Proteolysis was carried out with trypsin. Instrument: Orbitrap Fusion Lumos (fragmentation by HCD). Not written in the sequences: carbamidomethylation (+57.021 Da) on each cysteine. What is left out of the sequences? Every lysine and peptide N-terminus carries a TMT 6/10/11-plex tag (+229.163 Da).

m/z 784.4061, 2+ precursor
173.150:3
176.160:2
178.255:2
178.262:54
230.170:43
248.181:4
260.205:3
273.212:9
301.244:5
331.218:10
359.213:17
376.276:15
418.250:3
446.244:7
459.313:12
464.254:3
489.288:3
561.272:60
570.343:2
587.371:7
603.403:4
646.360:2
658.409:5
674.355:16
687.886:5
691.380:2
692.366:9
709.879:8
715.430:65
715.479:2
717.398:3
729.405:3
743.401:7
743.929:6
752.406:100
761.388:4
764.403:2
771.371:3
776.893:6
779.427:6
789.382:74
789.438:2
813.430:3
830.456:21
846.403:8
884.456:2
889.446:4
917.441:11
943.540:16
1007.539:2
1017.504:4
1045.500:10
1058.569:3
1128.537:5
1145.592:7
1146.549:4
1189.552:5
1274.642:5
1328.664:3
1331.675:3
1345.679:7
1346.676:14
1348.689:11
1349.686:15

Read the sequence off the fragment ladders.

Given a precursor m/z of 784.4061 and a charge of 2+, the neutral mass equals 1566.798 Da.

y series, reading in from the C-terminus, initial value water plus a proton (19.018):
y1 376.276: +357.258 = K(+229.16)
y? 779.427: +403.151 = residues left unassigned
y? 1007.539: +228.112 = a gap (could be D + L/I, or E + V, or M + P, in either order)
From the last y ion up to MH+: 560.27 = residues left unassigned

b series, N-terminal residue first, counted from a proton (1.007):
b1 359.213: +358.206 = E with the terminal +229.16
b2 446.244: +87.031 = S
b3 561.272: +115.028 = D
b4 674.355: +113.083 = L/I
b5 789.382: +115.027 = a mass that would fit D
b6 846.403: +57.021 = G
b7 917.441: +71.038 = A
b8 1045.500: +128.059 = Q
Going from the last b ion to the whole peptide (MH+ minus water): 504.29 = a gap (could be K(+229.16) + M(+15.99), in either order)

Given the precursor mass, the b ion at 1045.500 and the y ion at 376.276 break bonds that are 147.04 apart: M(+15.99)

From these steps alone: ESDL[115.027]GAQM[+15.9949]K. Each L may be isoleucine.

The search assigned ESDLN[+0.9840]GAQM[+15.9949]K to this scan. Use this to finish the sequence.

- N[+0.9840]: calculated 115.027, observed 115.027
Total: 1566.797 Da calculated, 1566.798 Da from the precursor.

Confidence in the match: 99%
Peak assignments: 230.17 tag ion; 331.22 a_1; 359.21 b_1; 376.28 y_1; 418.25 a_2; 446.24 b_2; 459.31 y_2-CH4SO; 561.27 b_3; 587.37 y_3-CH4SO; 646.36 a_4; 658.41 y_4-CH4SO; 674.36 b_4; 715.43 y_5-CH4SO; 752.41 parent-CH4SO++; 761.39 a_5; 771.37 b_5-H2O; 779.43 y_5; 789.38 b_5; 830.46 y_6-CH4SO; 846.40 b_6; 889.45 a_7; 917.44 b_7; 943.54 y_7-CH4SO; 1007.54 y_7; 1017.50 a_8; 1045.50 b_8; 1058.57 y_8-CH4SO; 1128.54 b_9-CH4SO; 1145.59 y_9-CH4SO